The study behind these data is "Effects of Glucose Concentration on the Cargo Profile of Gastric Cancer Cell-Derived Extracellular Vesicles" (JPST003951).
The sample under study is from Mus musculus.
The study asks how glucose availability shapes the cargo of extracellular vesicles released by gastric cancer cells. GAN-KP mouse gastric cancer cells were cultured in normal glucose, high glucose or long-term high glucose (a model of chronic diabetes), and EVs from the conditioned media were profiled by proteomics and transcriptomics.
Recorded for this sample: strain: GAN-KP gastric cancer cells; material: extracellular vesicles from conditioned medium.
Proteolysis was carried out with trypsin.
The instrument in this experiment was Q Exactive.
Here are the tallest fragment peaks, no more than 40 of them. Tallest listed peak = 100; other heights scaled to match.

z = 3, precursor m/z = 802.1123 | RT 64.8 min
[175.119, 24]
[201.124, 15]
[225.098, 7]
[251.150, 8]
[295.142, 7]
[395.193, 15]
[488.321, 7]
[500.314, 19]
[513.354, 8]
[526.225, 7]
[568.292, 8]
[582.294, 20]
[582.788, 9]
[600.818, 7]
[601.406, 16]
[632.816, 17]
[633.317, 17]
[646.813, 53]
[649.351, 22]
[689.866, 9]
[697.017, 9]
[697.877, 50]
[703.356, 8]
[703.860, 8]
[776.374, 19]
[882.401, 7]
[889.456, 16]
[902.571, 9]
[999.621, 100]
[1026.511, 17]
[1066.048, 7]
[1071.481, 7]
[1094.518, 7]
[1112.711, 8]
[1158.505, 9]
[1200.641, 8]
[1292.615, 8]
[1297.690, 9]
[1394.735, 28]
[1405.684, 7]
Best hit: [Gln->pyro-Glu]-QWLDLHLHHEIPTSLLILSR
Est. probability: 99%
PTMs: cyclisation to pyroglutamate on the N-terminus; Matched intensity: 58%; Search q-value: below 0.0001; Precursor neutral mass: 2403.315 Da; Residues the ladder does not order: Q1-D4, L5-H6, T13-L15, I17-S19
Peak labels:
175.119  y1
201.124  internal SL
251.150  internal LH
488.321  y4
500.314  y9++
526.225  b4
582.294  b9++
601.406  y5
646.813  b10++
703.356  b11++
703.860  b11++ iso1
776.374  b6
889.456  b7
902.571  y8
999.621  y9
1026.511  b8
1112.711  y10
1292.615  b10
1405.684  b11